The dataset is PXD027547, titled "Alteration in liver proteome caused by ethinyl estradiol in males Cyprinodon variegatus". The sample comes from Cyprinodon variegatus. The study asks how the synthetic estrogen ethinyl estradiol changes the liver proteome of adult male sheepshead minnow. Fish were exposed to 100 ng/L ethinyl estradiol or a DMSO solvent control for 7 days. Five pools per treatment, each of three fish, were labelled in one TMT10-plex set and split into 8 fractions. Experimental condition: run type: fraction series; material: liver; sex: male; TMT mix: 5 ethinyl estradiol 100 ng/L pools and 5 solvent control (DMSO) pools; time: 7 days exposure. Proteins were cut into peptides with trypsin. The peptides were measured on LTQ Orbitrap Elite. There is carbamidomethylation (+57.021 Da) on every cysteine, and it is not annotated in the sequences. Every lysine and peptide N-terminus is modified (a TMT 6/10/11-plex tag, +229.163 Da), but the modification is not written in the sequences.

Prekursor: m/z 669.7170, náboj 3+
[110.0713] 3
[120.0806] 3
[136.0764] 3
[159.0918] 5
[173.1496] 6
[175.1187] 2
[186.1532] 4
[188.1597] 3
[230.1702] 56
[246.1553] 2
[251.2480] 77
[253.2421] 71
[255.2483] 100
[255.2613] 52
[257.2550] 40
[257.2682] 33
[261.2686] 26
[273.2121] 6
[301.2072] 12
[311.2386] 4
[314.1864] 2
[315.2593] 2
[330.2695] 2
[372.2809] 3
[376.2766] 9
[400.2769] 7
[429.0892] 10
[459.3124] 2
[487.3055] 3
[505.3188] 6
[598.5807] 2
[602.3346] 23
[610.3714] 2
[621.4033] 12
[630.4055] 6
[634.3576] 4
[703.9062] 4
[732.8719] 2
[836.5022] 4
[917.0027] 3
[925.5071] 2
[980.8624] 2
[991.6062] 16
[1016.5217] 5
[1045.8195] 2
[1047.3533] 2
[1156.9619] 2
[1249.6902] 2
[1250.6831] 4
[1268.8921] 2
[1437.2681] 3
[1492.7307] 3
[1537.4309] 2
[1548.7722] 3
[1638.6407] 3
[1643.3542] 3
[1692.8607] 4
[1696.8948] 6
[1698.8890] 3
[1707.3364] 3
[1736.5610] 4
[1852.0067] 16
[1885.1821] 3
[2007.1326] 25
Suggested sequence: AVSDWLDKEEK - 0.90
Molecular formula: C82[13C]12H150N17[15N]3O27 | Calculated mass: 2006.1293 Da | Error: -0.1 ppm | Intensity explained: 25% | Backbone bonds with an ion: 9 of 10 | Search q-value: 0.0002 | Neutral mass: 2006.129 Da | Stretches of unproven order: L6-D7
Ions assigned: {"y(1)": 376.2766, "y(2)": 505.3188, "y(3)": 634.3576, "y(4)": 991.6062, "y(6) 2+": 610.3714, "b(1)": 301.2072, "b(2)": 400.2769, "b(3)": 487.3055, "b(4)": 602.3346, "b(7)": 1016.5217, "a(1)": 273.2121, "a(2)": 372.2809, "a(3)": 459.3124, "p": 2007.1326, "imm. W": 159.0918, "tag ion": 230.1702}